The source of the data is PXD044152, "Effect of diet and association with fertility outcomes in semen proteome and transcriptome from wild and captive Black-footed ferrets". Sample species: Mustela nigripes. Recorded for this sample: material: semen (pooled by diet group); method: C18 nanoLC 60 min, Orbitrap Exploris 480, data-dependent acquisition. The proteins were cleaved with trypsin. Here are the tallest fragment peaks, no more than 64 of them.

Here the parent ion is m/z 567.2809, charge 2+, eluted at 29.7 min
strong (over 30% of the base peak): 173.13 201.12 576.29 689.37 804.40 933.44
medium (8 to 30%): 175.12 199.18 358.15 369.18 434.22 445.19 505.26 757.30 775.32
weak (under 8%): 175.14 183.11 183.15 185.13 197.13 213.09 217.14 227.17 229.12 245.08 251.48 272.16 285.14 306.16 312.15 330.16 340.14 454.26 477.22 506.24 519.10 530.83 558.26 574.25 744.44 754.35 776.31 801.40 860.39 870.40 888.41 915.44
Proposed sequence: SLEDIAAQMR (prob. 90%)
Calculated monoisotopic mass: 1132.5547 Da
Matched intensity: 69%
Cleavages seen: 8 of 9
Order not fixed by the main ion series: S1-L2
Annotated peaks: 175.12 [y1] | 306.16 [y2] | 434.22 [y3] | 505.26 [y4] | 576.29 [y5] | 689.37 [y6] | 804.40 [y7] | 933.44 [y8] | 201.12 [b2] | 330.16 [b3] | 445.19 [b4] | 915.44 [y8-H2O] | 183.11 [b2-H2O] | 312.15 [b3-H2O] | 173.13 [a2] | 185.13 [int IA] | 229.12 [int DI] | 245.08 [int ED]